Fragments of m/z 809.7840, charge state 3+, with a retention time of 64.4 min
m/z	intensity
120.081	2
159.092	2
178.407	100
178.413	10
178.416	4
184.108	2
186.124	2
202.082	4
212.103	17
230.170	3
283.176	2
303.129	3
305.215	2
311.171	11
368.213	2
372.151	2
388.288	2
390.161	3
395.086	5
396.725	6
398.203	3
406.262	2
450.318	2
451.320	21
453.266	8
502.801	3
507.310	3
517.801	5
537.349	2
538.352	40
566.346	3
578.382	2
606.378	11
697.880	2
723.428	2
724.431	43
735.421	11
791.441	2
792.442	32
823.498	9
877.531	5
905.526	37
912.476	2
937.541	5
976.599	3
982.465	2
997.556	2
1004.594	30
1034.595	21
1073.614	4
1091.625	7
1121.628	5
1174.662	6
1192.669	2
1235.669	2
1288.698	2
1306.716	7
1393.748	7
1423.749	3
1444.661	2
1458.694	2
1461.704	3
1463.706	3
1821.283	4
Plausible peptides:
* (tmtpro)-TTVEGLVSTNSPNVWSK(tmtpro) | 0.99
Modifications: a TMTpro tag on the N-terminus and a TMTpro tag on K17; Theoretical neutral mass: 2426.3302 Da; Precursor mass error: -0.0 ppm; Explained intensity: 67%; Backbone bonds with an ion: 16 of 16; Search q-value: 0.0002; Protein match: Run domain Beclin-1-interacting and cysteine-rich domain-containing protein (RUBCN, Q92622); Position in protein: 34-50; Stretches of unproven order: none
Annotation:
724.431 → y3
538.352 → y2
905.526 → b6
792.442 → b5
1004.594 → b7
451.320 → y1
1034.595 → y6
212.103 → internal PN
311.171 → internal PNV
735.421 → b4
606.378 → b3
823.498 → y4
1393.748 → b11
1091.625 → b8
1306.716 → b10
1174.662 → b9-H2O
937.541 → y5
877.531 → a6
517.801 → y6++
1121.628 → y7
202.082 → internal NS
1073.614 → b8-H2O
390.161 → internal STNS
507.310 → b2
1423.749 → y10
976.599 → a7
398.203 → internal SPNV
303.129 → internal STN
1192.669 → b9
305.215 → cleaved tag
406.262 → b1
1235.669 → y8
1288.698 → b10-H2O
159.092 → immonium W
578.382 → a3
184.108 → internal PN-CO

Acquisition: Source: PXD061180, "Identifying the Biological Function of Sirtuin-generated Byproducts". Sample organism: Homo sapiens. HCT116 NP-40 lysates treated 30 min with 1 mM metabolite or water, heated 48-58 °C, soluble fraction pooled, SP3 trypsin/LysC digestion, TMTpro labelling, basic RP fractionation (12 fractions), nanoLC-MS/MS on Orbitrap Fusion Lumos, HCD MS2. Sample conditions: strain: HCT116; material: cell lysate; extract: soluble fraction after 48-58 °C heat gradient; multiplexed treatments: water control, O-acetyl-ADP-ribose, ADP-ribose, nicotinamide, NAD, AMP (1 mM each). Proteins were digested with trypsin. Fragmentation was carried out by HCD, with Orbitrap Fusion Lumos as the instrument.